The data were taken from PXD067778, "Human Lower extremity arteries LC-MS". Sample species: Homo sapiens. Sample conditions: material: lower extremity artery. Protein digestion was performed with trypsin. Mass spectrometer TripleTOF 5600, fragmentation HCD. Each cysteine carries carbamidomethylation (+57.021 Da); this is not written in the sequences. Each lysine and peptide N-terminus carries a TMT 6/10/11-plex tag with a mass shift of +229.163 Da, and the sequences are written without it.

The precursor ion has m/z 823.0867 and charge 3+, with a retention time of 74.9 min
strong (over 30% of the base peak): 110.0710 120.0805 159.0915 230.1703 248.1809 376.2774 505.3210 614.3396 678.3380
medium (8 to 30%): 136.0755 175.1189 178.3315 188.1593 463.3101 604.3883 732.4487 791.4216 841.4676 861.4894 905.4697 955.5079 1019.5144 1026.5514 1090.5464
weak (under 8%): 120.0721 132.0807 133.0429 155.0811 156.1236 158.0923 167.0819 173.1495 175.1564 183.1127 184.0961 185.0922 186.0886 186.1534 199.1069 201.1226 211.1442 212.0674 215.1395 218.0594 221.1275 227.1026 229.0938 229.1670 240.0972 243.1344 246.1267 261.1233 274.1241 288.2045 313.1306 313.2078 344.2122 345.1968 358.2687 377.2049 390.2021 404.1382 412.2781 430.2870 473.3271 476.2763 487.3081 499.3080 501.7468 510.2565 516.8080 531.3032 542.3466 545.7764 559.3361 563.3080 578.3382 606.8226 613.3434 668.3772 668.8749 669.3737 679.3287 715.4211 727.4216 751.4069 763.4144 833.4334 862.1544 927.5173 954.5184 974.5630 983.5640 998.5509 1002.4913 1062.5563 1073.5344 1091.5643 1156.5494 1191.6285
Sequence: M(+15.99)VSDINNAWGCLEQVEK
Probability correct: 99%
Modified residues: oxidation on M1; Theoretical neutral mass: 2466.2289 Da; Intensity explained: 50%; From protein: Alpha-actinin-1 (ACTN1, P12814); Position in protein: 360-376; Neutral mass: 2466.238 Da
Peak assignments: 230.17 [cleaved tag], 505.32 [y2], 376.28 [y1], 159.09 [imm. W], 678.34 [b4], 614.34 [b4-CH4SO], 604.39 [y3], 955.51 [b7-CH4SO], 791.42 [b5], 841.47 [b6-CH4SO], 905.47 [b6], 861.49 [y5], 732.45 [y4], 1090.55 [b8], 1026.55 [b8-CH4SO], 1019.51 [b7], 133.04 [imm. C(cam)], 727.42 [b5-CH4SO], 715.42 [y4-NH3], 499.31 [b3-CH4SO], 412.28 [b2-CH4SO], 377.20 [b1], 476.28 [b2], 487.31 [y2-H2O], 1191.63 [y8], 563.31 [b3], 404.14 [int(WGC)], 358.27 [y1-H2O], 1062.56 [a8]